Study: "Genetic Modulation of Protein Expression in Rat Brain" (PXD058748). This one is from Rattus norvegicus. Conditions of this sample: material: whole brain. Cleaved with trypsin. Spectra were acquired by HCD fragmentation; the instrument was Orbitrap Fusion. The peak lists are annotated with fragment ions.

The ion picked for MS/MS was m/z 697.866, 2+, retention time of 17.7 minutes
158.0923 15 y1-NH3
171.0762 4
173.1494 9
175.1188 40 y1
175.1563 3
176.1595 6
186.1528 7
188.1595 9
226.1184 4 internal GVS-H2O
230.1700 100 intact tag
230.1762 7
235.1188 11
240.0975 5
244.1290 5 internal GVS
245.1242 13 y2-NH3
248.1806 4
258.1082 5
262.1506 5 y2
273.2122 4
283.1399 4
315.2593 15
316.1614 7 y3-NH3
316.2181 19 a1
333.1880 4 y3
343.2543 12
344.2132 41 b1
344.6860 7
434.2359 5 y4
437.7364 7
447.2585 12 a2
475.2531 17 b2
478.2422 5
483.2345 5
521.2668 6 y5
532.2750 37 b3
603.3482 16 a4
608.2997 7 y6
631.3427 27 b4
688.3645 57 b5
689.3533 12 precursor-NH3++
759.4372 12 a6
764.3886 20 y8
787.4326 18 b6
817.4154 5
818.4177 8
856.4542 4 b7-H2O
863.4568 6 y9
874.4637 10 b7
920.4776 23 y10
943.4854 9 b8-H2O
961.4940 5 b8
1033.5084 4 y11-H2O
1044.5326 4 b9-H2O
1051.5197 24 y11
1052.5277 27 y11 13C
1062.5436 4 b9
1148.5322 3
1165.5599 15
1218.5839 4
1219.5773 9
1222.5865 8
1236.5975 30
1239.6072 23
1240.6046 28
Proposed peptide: (tmt)-NMGVGVSSTASR
How sure: confident, 99%
Other candidates: n/a
Mods: a TMT 6/10/11-plex tag on the N-terminus
Elemental formula: C53[13C]4H100N17[15N]O20S
Theoretical neutral mass: 1393.7187 Da
Explained intensity: 70%
Cleavages seen: 11 of 11
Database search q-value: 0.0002
Order not shown by the fragments: none